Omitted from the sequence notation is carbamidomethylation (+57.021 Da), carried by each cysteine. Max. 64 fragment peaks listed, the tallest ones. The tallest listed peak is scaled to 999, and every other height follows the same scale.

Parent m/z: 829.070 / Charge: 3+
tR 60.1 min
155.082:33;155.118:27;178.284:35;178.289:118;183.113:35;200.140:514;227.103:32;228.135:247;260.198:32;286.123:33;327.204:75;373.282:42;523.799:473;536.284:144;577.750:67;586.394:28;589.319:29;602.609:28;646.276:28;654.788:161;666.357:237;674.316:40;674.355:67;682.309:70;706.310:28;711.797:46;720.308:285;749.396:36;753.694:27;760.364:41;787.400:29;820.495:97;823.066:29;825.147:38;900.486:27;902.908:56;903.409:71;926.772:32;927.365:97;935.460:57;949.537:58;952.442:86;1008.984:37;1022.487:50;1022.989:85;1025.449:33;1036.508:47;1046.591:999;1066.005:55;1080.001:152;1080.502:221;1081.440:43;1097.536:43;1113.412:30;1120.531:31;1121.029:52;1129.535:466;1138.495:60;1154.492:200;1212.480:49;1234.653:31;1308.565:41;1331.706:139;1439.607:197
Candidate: NIVDGNHQM[Oxidation]EPGMPESFNVLLK - 0.99
Bonds covered: 13 of 21
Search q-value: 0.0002
What each peak is:
int PG: 155.08
a2: 200.14
int EP: 227.10
b2: 228.14
y2: 260.20
int PGM: 286.12
b3: 327.20
y3: 373.28
y9++: 523.80
b10++: 577.75
y5: 586.39
y10++: 589.32
b12-NH3++: 646.28
b12++: 654.79
y12++: 666.36
int PESFNV: 674.32
b13-NH3++: 711.80
b13++: 720.31
y7: 820.50
parent-H2O+++: 823.07
y8: 949.54
y18++: 1022.49
y18++ 13C: 1022.99
b9: 1025.45
y9: 1046.59
y19++: 1080.00
y19++ 13C: 1080.50
y20-CH4SO++: 1097.54
y20-H2O++: 1120.53
y20-NH3++: 1121.03
y20++: 1129.54
b10: 1154.49
y11: 1234.65
b12: 1308.57
y12: 1331.71
b13: 1439.61

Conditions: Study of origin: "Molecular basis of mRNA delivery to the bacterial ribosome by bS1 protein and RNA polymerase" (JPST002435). The sample originates from Escherichia coli. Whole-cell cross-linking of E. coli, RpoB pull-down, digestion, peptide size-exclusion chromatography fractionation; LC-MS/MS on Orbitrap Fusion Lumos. The sample: fraction: peptide SEC fraction 7. Cleavage enzyme: trypsin. Instrument = Orbitrap Fusion Lumos; fragmentation = HCD.